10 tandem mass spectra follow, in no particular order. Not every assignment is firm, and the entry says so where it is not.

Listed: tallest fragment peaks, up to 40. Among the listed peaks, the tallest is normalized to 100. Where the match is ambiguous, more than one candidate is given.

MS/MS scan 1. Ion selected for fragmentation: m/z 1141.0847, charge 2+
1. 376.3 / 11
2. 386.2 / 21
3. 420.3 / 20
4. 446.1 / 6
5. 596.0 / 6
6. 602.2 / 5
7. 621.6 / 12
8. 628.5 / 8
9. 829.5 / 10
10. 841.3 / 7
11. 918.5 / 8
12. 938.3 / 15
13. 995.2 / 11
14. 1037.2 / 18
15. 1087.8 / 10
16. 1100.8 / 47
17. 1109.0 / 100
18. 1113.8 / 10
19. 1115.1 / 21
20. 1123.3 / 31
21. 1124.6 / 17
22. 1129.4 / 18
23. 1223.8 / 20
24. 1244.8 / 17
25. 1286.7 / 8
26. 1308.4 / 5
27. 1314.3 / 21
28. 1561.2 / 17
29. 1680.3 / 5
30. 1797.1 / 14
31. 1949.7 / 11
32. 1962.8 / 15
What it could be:
* [Acetyl]-SDHTLTSPGGGGKAKVSGRPSSR (long shot, 30%)
Peak labels: 1109.0 -> b12, 938.3 -> b9, 995.2 -> b10, 1286.7 -> y13, 918.5 -> b19++, 446.1 -> y4, 596.0 -> b5, 1308.4 -> b14, 602.2 -> y5

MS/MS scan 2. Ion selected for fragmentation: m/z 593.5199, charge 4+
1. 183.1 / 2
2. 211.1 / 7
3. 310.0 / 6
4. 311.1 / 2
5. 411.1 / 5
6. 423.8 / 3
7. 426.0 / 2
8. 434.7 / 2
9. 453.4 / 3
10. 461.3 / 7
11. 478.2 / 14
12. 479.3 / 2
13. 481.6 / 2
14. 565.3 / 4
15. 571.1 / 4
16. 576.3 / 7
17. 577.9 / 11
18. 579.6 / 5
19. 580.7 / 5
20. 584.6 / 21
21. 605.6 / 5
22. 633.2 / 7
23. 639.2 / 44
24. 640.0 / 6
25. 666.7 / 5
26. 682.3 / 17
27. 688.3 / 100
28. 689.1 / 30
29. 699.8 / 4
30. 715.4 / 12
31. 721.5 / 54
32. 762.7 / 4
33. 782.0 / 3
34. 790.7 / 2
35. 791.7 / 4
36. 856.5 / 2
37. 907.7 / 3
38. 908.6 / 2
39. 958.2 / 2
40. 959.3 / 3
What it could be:
* HADNC[Carbamidomethyl]AGPDGVEGENGGE[Methyl]TKKSK (long shot, 20%)
* HADNC[Carbamidomethyl]AGPDGVEGENGGETK[Methyl]KSK (long shot, 10%)
* HADNC[Carbamidomethyl]AGPDGVEGENGGETKK[Methyl]SK (long shot, 10%)
Too few site-determining ions to place the modification firmly.
Peak labels, taking the likeliest candidate: 639.2 -> y12++, 790.7 -> b16++

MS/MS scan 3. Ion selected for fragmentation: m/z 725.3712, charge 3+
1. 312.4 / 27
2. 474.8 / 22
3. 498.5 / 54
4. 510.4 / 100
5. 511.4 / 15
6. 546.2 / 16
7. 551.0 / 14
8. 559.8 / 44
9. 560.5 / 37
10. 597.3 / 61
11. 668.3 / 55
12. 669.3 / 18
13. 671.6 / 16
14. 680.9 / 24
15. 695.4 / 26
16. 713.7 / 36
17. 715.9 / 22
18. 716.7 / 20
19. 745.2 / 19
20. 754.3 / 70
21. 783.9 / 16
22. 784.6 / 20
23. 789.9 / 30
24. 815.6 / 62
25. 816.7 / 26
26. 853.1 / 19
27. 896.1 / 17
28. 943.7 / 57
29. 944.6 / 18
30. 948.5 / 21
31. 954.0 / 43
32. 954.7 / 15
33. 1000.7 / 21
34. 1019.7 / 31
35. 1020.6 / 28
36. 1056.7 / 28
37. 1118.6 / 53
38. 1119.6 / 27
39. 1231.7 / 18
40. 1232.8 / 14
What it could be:
* [Delta:H(2)C(2)]-IEDSHSPGVAVIQFAVGEHR (likely, 80%)
Peak labels: 510.4 -> b10++, 754.3 -> b14++, 815.6 -> y7, 597.3 -> y5, 943.7 -> y8, 668.3 -> y6, 498.5 -> y4, 1118.6 -> b11, 559.8 -> b11++, 954.0 -> y18++, 1019.7 -> b10, 1056.7 -> y9, 1119.6 -> b11 M+1, 312.4 -> y2, 816.7 -> y7 M+1, 695.4 -> b6, 474.8 -> b9++, 948.5 -> b9, 1000.7 -> b19++, 745.2 -> b14-H2O++, 1231.7 -> b12, 944.6 -> y8 M+1, 669.3 -> y6 M+1, 896.1 -> y17++, 783.9 -> y15++, 671.6 -> b13-H2O++, 551.0 -> b11-H2O++, 1232.8 -> b12 M+1

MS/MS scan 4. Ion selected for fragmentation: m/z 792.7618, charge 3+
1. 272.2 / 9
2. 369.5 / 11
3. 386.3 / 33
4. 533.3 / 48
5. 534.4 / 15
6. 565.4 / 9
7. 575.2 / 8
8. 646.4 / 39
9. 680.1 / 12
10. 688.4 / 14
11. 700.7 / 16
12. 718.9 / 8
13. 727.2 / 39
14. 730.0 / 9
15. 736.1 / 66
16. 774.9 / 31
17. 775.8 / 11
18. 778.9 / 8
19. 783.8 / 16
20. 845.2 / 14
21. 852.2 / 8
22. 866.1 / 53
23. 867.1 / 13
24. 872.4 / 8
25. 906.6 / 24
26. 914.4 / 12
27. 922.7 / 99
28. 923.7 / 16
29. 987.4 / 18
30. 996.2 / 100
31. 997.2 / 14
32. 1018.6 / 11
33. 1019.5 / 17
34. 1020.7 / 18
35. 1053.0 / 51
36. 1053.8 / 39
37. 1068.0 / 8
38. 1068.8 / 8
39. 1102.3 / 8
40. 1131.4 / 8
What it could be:
* [Delta:H(2)C(2)]-TFEGNLTTKPINGAIFIFNPR (very likely, 85%)
Precursor mass error: -0.1 ppm; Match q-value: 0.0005; Taxon: Homo sapiens; Residues the ladder does not order: T1-L6, T7-K9, P10-G13, I15-F16, P20-R21
Peak labels: 996.2 -> b18++, 922.7 -> b17++, 736.1 -> b14++, 866.1 -> b16++, 1053.0 -> b19++, 533.3 -> y4, 646.4 -> y5, 386.3 -> y3, 906.6 -> y7, 987.4 -> y18++ or b18-H2O++, 700.7 -> b13++, 534.4 -> y4 M+1, 688.4 -> b6, 845.2 -> y15++, 680.1 -> y12++, 1018.6 -> b9, 272.2 -> y2, 575.2 -> y10++ or b5, 872.4 -> b8-H2O

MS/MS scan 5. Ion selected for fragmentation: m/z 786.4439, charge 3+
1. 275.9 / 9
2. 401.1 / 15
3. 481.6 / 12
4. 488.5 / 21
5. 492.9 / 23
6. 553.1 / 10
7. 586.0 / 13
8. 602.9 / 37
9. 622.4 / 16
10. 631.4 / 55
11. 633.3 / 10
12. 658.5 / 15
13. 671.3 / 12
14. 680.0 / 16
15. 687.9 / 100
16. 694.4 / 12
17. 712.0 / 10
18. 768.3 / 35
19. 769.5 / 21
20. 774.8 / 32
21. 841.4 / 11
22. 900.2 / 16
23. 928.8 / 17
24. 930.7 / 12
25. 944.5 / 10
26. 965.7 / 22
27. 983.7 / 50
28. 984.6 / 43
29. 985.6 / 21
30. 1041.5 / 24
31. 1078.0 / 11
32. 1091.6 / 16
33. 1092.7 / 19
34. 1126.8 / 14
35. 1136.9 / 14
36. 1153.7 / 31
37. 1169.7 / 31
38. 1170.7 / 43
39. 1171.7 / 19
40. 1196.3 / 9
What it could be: unassigned

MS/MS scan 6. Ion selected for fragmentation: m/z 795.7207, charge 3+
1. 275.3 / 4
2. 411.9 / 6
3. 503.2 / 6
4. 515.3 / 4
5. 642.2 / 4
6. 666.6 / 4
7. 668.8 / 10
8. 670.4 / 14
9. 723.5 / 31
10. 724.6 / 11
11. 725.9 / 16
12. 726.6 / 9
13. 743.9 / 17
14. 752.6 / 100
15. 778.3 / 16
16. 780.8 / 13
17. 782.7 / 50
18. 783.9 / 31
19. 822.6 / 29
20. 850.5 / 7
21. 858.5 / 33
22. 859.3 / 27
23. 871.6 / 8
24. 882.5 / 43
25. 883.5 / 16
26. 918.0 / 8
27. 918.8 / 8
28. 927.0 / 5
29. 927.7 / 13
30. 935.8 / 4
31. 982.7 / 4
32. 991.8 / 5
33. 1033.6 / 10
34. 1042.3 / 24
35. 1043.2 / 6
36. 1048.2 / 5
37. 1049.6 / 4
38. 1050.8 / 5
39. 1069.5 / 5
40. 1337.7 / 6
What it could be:
* [Delta:H(2)C(2)]-YLTEHPDPNNENIVGYNNKK (very likely, 85%)
Precursor mass error: +0.2 ppm; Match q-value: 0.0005; Taxon: Homo sapiens; Residues the ladder does not order: Y1-L2, P6-D7, P8-E11, N17-K20
Peak labels: 752.6 -> y13++, 782.7 -> b13++, 882.5 -> b7, 858.5 -> y15++, 723.5 -> y6, 822.6 -> y7, 1042.3 -> y18++, 725.9 -> b12++, 883.5 -> b7 M+1, 670.4 -> b5, 724.6 -> y6 M+1, 668.8 -> b11++, 918.0 -> y16-H2O++, 411.9 -> y7++, 503.2 -> y4, 927.0 -> y16++, 991.8 -> y17++, 935.8 -> y8, 515.3 -> b4-H2O, 982.7 -> y17-H2O++, 666.6 -> y5, 1049.6 -> y9

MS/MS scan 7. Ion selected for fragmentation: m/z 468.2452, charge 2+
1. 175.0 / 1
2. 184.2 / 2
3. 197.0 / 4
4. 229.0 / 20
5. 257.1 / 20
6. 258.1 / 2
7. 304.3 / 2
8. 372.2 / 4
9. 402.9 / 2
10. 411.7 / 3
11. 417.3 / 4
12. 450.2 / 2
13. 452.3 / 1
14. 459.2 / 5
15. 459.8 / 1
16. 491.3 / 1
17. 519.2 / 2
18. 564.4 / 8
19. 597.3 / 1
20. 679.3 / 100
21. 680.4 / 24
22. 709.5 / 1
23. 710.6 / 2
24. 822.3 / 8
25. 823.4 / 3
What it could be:
* IE[Methyl]DFLER (very likely, 90%)
Formula: C42H66N10O14; Precursor mass error: -0.2 ppm; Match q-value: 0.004; Taxon: Homo sapiens; Residues the ladder does not order: E6-R7
Peak labels: 679.3 -> y5, 680.4 -> y5 M+1, 257.1 -> b2, 229.0 -> a2, 822.3 -> y6, 564.4 -> y4, 459.2 -> precursor-H2O++, 417.3 -> y3, 372.2 -> b3, 823.4 -> y6 M+1, 411.7 -> y6++, 304.3 -> y2

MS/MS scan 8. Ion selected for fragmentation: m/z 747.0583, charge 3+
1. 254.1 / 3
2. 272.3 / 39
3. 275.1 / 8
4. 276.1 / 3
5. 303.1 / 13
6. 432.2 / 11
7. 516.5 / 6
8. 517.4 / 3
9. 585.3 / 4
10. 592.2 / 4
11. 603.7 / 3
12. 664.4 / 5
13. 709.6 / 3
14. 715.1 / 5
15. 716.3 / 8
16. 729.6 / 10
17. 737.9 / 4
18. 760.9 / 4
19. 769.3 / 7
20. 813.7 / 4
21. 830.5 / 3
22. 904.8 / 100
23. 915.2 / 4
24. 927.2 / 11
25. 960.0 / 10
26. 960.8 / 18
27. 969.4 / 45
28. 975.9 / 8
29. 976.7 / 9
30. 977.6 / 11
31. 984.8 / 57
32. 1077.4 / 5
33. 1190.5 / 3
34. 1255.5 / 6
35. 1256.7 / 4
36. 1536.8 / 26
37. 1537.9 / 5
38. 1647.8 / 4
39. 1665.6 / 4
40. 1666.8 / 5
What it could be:
* [Delta:H(2)C(2)]-LYEPDQLQELKIENLDPR (long shot, 35%)
Peak labels: 904.8 -> y15++, 984.8 -> b16++ or y8, 969.4 -> y16++, 272.3 -> y2, 960.8 -> y16-NH3++, 303.1 -> b2, 927.2 -> b15++, 432.2 -> b3, 960.0 -> y16-H2O++, 275.1 -> a2, 1255.5 -> b10, 813.7 -> b13++, 1256.7 -> b10 M+1, 254.1 -> y2-H2O

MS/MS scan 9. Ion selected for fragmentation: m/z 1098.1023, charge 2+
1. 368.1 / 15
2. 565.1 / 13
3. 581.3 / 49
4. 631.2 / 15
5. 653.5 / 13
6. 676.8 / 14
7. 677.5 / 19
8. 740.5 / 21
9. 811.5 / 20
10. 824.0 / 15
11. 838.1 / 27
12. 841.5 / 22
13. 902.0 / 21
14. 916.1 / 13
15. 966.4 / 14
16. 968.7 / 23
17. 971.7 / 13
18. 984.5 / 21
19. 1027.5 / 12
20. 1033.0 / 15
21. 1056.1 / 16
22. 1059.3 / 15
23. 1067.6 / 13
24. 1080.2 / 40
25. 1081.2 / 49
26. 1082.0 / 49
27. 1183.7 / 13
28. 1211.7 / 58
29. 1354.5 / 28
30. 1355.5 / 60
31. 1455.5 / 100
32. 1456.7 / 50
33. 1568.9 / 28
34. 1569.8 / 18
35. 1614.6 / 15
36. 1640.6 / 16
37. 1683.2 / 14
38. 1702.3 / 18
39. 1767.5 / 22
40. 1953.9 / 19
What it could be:
* LQSVQALTE[Methyl]IQEFISFISK (likely, 80%)
* LQSVQALTEIQE[Methyl]FISFISK (long shot, 5%)
Too few site-determining ions to place the modification firmly.
Taxon: Homo sapiens
Peak labels, taking the likeliest candidate: 1455.5 -> y12, 1211.7 -> y10, 1456.7 -> y12 M+1, 581.3 -> y5, 1354.5 -> y11 or b12, 1568.9 -> y13, 968.7 -> y17-H2O++, 841.5 -> b8 or y7, 984.5 -> b9, 740.5 -> b7, 811.5 -> y14-H2O++, 1953.9 -> y17, 1569.8 -> y13 M+1, 966.4 -> b9-H2O

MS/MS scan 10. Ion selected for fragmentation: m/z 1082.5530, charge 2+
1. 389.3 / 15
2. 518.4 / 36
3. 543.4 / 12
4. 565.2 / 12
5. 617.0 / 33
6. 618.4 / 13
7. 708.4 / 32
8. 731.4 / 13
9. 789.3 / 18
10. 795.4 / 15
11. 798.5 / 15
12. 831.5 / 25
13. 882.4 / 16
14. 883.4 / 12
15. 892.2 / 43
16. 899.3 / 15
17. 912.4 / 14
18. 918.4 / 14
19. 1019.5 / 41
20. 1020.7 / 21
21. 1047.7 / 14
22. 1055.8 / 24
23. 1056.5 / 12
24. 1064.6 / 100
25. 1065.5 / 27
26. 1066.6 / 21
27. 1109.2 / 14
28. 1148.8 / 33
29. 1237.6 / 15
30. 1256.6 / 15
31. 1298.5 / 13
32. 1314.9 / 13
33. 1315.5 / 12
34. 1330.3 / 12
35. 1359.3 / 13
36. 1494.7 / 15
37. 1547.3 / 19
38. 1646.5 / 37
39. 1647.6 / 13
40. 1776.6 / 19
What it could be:
* SSLLSEE[Methyl]QQETSTLVETIR (toss-up, 40%)
* SSLLSE[Methyl]EQQETSTLVETIR (toss-up, 40%)
Too few site-determining ions to place the modification firmly.
Peak labels, taking the likeliest candidate: 1019.5 -> y9, 1646.5 -> b15, 518.4 -> y4, 1148.8 -> y10, 617.0 -> b6 or y5, 831.5 -> y7, 1020.7 -> y9 M+1, 882.4 -> y15++, 389.3 -> y3, 918.4 -> y8, 1647.6 -> b15 M+1, 1315.5 -> b12-H2O

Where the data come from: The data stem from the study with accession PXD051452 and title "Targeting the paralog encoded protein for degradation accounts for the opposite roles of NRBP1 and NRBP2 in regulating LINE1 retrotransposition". Sample origin: Homo sapiens. The proteins were cleaved with trypsin. Fragment m/z values are accurate only to about 0.5.